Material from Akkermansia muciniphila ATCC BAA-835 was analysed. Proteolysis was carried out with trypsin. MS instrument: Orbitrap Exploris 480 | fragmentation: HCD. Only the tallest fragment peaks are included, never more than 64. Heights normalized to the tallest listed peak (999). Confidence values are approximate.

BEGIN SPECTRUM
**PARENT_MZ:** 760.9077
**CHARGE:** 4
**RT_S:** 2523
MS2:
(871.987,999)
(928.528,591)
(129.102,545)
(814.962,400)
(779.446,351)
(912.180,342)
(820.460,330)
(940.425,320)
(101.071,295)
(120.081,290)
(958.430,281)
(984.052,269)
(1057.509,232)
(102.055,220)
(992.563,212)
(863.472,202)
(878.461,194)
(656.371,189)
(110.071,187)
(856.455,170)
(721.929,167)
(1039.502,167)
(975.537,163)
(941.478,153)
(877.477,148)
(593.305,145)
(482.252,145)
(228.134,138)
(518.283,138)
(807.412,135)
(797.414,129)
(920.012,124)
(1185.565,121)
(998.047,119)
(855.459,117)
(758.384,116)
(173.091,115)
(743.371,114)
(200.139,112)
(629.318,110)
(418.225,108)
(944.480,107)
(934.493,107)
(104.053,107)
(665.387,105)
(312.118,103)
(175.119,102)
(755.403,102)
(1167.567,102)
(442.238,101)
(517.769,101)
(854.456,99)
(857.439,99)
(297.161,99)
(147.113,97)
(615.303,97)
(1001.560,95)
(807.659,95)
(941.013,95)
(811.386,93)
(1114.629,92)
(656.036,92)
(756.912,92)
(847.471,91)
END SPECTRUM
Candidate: EAELKEEEVQLNADLSKINKQIEELK
Certainty: 90%
Other contenders: none
Molecular formula: C131H222N34O48
Monoisotopic mass: 3039.5976 Da
Precursor error: +1.4 ppm
Share of listed intensity explained: 57%
From protein: Uncharacterized protein (Amuc_1230, B2URH0)
Protein's organism: Akkermansia muciniphila
Explained peaks: 871.987: y15++ | 928.528: y16++ | 129.102: y1-H2O+ | 814.962: y14++ | 779.446: y13++ | 940.425: b8-H2O+ | 101.071: immonium Q | 958.430: b8+ | 984.052: y17-NH3++ | 1057.509: b9+ | 102.055: a1+ | 992.563: y17++ | 863.472: y15-NH3++ | 721.929: y12++ | 1039.502: b9-H2O+ | 228.134: VQ internal | 518.283: y4+ | 920.012: y16-NH3++ | 1185.565: b10+ | 173.091: a2+ | 200.139: VQ-CO internal | 665.387: y11++ | 312.118: b3-H2O+ | 1167.567: b10-H2O+ | 147.113: y1+ | 1001.560: y8+ | 811.386: b7-H2O+ | 1114.629: y9+